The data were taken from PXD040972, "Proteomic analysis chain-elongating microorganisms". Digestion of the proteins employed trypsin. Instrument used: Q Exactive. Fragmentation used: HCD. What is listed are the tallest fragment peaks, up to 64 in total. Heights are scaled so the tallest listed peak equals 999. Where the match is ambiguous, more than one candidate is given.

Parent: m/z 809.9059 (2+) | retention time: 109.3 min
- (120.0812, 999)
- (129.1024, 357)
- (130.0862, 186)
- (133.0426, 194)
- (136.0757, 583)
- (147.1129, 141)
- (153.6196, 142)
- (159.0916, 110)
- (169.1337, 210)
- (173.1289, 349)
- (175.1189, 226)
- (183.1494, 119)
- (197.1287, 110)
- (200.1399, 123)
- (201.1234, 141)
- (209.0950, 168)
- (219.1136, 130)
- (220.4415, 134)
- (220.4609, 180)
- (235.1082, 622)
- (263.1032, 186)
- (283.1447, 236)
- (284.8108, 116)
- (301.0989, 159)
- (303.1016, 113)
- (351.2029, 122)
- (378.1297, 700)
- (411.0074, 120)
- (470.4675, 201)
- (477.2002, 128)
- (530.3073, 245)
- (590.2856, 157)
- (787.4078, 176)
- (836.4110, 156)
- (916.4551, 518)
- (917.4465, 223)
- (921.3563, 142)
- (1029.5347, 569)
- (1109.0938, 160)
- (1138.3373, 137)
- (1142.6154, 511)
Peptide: N(deam)FDVLIEEQGLANR
Est. probability: 98%
Other contenders: none close
Elemental formula: C70H111N19O25 | Explained intensity: 49% | Bonds covered: 8 of 13 | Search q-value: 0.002 | Residues the ladder does not order: N1-F2, E8-Q9, G10-N13
Peak assignments:
- Imm-F, 120.0812
- y1, 175.1189
- a2, 235.1082
- b2, 263.1032
- b3, 378.1297
- b4, 477.2002
- y5, 530.3073
- b5, 590.2856
- y7, 787.4078
- y8, 916.4551
- y9, 1029.5347
- y10, 1142.6154